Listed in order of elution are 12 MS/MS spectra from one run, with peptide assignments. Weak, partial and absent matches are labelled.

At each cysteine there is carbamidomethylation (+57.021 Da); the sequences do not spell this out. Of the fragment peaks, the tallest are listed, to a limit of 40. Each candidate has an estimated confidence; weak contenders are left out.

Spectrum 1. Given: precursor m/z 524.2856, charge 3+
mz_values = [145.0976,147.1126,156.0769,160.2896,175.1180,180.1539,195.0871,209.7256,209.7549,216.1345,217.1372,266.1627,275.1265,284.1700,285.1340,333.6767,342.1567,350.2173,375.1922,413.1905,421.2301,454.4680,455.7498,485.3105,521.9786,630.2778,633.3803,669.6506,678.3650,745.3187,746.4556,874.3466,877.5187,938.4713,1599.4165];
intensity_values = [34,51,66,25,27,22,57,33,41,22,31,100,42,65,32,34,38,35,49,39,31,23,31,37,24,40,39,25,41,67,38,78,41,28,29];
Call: SKGHFHMIVIHHK
How sure: near certain
Mods: none
Error: -0.1 ppm
Cleavages seen: 7 of 12
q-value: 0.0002
Protein match: Semenogelin-2 (SEMG2, Q02383)
Explained peaks: {"y1": 147.1126, "b2": 216.1345, "y2-H2O": 266.1627, "y2": 284.1700, "internal GHF": 342.1567, "internal VIH": 350.2173, "b7++": 413.1905, "y3": 421.2301, "y5": 633.3803, "y11++": 678.3650, "y6": 746.4556, "y7": 877.5187, "b8": 938.4713}

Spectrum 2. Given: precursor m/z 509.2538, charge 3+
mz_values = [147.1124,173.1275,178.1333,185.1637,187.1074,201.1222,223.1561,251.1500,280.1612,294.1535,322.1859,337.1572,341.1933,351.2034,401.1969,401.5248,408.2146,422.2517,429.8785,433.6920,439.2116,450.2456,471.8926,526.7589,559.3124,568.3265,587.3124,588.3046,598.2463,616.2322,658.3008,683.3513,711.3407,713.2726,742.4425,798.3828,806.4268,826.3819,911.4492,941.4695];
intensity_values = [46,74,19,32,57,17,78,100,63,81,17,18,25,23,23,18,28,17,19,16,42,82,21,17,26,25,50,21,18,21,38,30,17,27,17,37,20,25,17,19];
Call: unidentified

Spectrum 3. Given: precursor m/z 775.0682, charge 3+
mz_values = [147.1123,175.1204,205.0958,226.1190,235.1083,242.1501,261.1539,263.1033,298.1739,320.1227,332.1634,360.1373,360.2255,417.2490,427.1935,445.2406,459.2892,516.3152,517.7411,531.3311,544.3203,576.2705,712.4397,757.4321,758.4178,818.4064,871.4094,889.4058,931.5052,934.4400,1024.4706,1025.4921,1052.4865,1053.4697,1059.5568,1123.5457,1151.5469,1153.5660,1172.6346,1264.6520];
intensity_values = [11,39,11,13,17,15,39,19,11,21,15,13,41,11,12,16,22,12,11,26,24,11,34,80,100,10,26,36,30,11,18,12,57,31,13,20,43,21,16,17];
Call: [Acetyl]-KLTDSTKGWIVWAALDSSM[Oxidation]R
How sure: very likely
Mods: acetylation on the N-terminus and oxidation on M19
Error: +6.4 ppm
Cleavages seen: 6 of 19
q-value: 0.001
Protein match: Isoform 2 of PAN2-PAN3 deadenylation complex subunit PAN3 (PAN3, Q58A45-2)
Explained peaks: {"y1": 175.1204, "y3++": 205.0958, "y9-H2O++": 517.7411, "y10++": 576.2705, "y14++": 818.4064, "y9": 1052.4865, "b9": 1059.5568, "y10": 1151.5469, "b10": 1172.6346, "y11": 1264.6520}

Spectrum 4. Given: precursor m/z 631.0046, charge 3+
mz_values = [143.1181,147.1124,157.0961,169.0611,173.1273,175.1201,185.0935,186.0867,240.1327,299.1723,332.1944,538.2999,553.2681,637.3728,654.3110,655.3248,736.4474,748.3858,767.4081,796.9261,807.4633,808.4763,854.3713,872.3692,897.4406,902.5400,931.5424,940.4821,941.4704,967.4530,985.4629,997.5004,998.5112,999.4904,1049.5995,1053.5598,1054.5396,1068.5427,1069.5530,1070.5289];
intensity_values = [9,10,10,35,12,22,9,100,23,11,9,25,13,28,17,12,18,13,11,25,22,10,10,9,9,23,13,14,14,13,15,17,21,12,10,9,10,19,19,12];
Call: SGVSHSETSLVAVVYLSR
How sure: very likely
Mods: none
Error: +3.8 ppm
Cleavages seen: 7 of 17
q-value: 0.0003
Protein match: Mucin-6 (MUC6, Q6W4X9)
Explained peaks: {"y1": 175.1201, "y4": 538.2999, "y5": 637.3728, "y6": 736.4474, "y7": 807.4633, "b9-H2O": 854.3713, "b9": 872.3692, "b10-H2O": 967.4530, "b10": 985.4629}
Probable second peptide in the scan: GSILDAMRPQQLHATEITSSGFR (4+), giving y7 767.4081, y9 997.5004, y10 1068.5427, b10 1069.5530

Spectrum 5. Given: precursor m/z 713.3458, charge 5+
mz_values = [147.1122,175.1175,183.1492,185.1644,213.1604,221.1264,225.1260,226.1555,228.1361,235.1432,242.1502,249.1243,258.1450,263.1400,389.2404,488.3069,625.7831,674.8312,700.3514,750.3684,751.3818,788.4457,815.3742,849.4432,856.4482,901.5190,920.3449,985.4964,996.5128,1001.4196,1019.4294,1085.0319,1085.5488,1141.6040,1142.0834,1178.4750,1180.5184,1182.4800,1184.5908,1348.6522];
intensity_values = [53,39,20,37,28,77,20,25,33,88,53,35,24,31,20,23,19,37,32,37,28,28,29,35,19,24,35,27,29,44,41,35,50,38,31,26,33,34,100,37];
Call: VYDLHGSCSYVLAQVCHPKPGDEDFSIVLEK
How sure: very likely
Mods: only the fixed ones
Error: +0.5 ppm
Cleavages seen: 9 of 30
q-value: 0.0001
Protein match: IgGFc-binding protein (FCGBP, Q9Y6R7)
Explained peaks: {"y1": 147.1122, "a2": 235.1432, "y2-H2O": 258.1450, "b2": 263.1400, "y3": 389.2404, "y4": 488.3069, "y12++": 674.8312, "y17++": 985.4964, "b9-H2O": 1001.4196, "b9": 1019.4294, "y19++": 1085.0319, "b10": 1182.4800, "y12": 1348.6522}

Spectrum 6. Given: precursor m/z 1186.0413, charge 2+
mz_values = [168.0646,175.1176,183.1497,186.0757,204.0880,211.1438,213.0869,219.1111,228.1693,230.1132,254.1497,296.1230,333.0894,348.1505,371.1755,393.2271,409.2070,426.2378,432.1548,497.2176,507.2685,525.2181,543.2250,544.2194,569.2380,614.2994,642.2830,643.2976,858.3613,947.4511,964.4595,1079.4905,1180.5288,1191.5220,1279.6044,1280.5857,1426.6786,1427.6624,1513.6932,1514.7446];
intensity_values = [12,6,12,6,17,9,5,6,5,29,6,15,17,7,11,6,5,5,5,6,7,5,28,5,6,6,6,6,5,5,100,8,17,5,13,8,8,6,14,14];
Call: ESPLCGDVSFVTDPCSLNAFR
How sure: very likely
Mods: only the fixed ones
Error: +2.5 ppm
Cleavages seen: 9 of 20
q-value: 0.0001
Protein match: Mucin-6 (MUC6, Q6W4X9)
Explained peaks: {"y1": 175.1176, "internal PL-CO": 183.1497, "internal PL": 211.1438, "internal DP": 213.0869, "internal AF": 219.1111, "b3-H2O": 296.1230, "internal PLC": 371.1755, "y3": 393.2271, "b4-H2O": 409.2070, "internal CGDV": 432.1548, "y4": 507.2685, "b5-H2O": 569.2380, "b8": 858.3613, "y8-NH3": 947.4511, "y8": 964.4595, "y9": 1079.4905, "y10": 1180.5288, "b11": 1191.5220, "y11": 1279.6044, "y12": 1426.6786, "y13": 1513.6932}

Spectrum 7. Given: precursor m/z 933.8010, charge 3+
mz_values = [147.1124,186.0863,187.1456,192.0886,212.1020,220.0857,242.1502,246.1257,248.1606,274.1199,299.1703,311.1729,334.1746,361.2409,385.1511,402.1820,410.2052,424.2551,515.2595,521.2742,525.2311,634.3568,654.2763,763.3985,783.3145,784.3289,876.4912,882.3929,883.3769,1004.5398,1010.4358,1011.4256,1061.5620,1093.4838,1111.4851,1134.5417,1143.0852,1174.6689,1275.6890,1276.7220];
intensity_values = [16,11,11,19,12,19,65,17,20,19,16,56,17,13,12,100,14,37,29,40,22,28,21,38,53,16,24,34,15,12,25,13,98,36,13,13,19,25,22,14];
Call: IQCLPPSQDEEVQTIGQIELCLTK
How sure: near certain
Mods: only the fixed ones
Error: -0.7 ppm
Cleavages seen: 14 of 23
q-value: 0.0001
Protein match: Ribonuclease T2 (RNASET2, O00584)
Explained peaks: {"y1": 147.1124, "internal GQ": 186.0863, "b2": 242.1502, "internal CL-CO": 246.1257, "y2": 248.1606, "internal CL": 274.1199, "internal IGQ": 299.1703, "y3": 361.2409, "b3-NH3": 385.1511, "b3": 402.1820, "internal PPSQ": 410.2052, "b4": 515.2595, "y4": 521.2742, "internal PPSQD": 525.2311, "y5": 634.3568, "y6": 763.3985, "y7": 876.4912, "y8": 1004.5398, "y9": 1061.5620, "y20-NH3++": 1134.5417, "y20++": 1143.0852, "y10": 1174.6689, "y11": 1275.6890}

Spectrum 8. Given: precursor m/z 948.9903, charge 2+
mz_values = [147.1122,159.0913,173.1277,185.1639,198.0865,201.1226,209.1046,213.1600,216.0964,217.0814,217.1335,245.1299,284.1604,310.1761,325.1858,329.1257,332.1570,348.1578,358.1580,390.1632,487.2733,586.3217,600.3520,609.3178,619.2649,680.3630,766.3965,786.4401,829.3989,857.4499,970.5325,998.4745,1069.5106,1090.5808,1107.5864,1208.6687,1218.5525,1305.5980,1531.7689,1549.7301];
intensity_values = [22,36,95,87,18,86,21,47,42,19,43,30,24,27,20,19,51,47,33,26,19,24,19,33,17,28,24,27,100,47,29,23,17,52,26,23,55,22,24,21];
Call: IVDTDYSSFAVLYIYK
How sure: very likely
Mods: none
Error: +5.5 ppm
Cleavages seen: 4 of 15
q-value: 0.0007
Protein match: Lipocalin-15 (LCN15, Q6UWW0)
Explained peaks: {"y1": 147.1122, "a2": 185.1639, "b2": 213.1600, "y2": 310.1761, "y4": 586.3217}

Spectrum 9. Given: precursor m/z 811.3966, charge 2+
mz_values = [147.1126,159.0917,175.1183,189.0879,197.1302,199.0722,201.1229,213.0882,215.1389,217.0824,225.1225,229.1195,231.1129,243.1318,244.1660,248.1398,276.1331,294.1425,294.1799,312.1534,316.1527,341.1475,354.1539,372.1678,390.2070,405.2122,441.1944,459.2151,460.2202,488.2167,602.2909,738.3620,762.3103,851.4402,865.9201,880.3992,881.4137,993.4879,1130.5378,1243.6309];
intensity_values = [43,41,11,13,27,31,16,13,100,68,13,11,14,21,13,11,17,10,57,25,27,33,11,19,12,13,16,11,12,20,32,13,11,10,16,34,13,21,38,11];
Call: SFHM[Oxidation]FIYSLWFK
How sure: very likely
Mods: oxidation on M4
Error: -0.8 ppm
Cleavages seen: 3 of 11
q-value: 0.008
Protein match: Epididymal secretory protein E3-alpha (EDDM3A, Q14507)
Explained peaks: {"y1": 147.1126, "imm(W)": 159.0917, "y2": 294.1799, "b3-H2O": 354.1539, "b3": 372.1678}

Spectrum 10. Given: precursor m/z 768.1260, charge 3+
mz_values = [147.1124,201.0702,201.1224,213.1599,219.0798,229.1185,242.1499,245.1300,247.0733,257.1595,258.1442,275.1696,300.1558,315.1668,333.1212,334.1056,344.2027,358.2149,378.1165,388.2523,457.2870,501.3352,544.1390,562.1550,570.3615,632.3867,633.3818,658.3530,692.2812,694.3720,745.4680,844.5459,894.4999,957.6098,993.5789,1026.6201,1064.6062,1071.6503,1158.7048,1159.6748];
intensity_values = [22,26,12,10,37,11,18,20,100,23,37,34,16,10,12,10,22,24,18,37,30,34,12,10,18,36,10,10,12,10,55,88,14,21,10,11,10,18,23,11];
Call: LLRPTLQFGLVAVSIYVGLSR
How sure: very likely
Mods: none
Error: -0.5 ppm
Cleavages seen: 5 of 20
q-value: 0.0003
Protein match: Phospholipid phosphatase 1 (PLPP1, O14494)
Explained peaks: {"y2-NH3": 245.1300, "y5-H2O++": 257.1595, "y3-NH3": 358.2149, "b10++": 570.3615, "y8": 894.4999, "y9": 993.5789, "b9": 1026.6201, "y10": 1064.6062}
Probable second peptide in the scan: MDMSNIVLMLIQK (2+), giving y1 147.1124, b3 378.1165, y5 632.3867, b6 692.2812, y6 745.4680, y10 1158.7048

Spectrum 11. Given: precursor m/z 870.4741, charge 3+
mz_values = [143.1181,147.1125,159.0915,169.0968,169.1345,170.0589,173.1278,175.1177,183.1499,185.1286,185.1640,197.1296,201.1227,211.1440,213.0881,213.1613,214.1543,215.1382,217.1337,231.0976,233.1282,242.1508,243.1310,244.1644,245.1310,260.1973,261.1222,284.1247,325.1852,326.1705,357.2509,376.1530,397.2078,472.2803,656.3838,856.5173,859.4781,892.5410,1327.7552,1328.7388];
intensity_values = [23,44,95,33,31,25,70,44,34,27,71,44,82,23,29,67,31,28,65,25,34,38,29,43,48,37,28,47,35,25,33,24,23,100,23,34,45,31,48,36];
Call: TECVWIIELNPGEIVTVAIPDLK
How sure: toss-up
Explained peaks: {"y1": 147.1125, "imm(W)": 159.0915, "b2-H2O": 213.0881, "b2": 231.0976, "y2": 260.1973, "internal PGE": 284.1247, "internal LNP": 325.1852, "internal IPD": 326.1705, "internal PGEI": 397.2078, "y4": 472.2803, "y8": 856.5173}

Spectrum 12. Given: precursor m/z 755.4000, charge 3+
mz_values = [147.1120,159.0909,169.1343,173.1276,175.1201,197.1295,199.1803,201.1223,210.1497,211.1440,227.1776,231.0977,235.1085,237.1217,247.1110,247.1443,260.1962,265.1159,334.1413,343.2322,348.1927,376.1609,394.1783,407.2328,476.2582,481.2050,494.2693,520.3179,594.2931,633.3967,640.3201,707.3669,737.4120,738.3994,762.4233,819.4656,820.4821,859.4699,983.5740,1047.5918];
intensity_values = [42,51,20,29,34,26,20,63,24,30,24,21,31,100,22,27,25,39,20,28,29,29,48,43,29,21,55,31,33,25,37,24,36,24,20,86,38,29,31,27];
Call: TYSFLIYTEVDIGELLM[Oxidation]LK
How sure: very likely
Mods: oxidation on M17
Error: +3.7 ppm
Cleavages seen: 8 of 18
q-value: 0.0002
Protein match: Lipoprotein lipase (LPL, P06858)
Explained peaks: {"y1": 147.1120, "a2": 237.1217, "b2-H2O": 247.1110, "y2": 260.1962, "b2": 265.1159, "b3-H2O": 334.1413, "y3-CH4SO": 343.2322, "internal SFL": 348.1927, "y3": 407.2328, "b4-H2O": 481.2050, "y4": 520.3179, "b5-H2O": 594.2931, "y5": 633.3967, "b6-H2O": 707.3669, "y7": 819.4656, "y9-CH4SO": 983.5740, "y9": 1047.5918}

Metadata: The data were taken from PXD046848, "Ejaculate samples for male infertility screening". Organism(s): Homo sapiens. The study compares the proteome of whole ejaculate with the proteomes of seminal plasma and spermatozoa separated from the same ejaculate. The aim is to judge whether ejaculate can serve as a simple specimen for protein markers of male fertility. Semen came from three healthy normozoospermic fertile donors; each fraction was measured by label-free shotgun proteomics with technical replicate injections. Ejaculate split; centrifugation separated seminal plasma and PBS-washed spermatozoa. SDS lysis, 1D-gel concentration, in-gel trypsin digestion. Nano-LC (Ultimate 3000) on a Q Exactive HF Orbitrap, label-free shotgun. The sample: material: seminal plasma; clinical group: healthy normozoospermic fertile. Cleavage enzyme: trypsin. These spectra were measured on Q Exactive HF.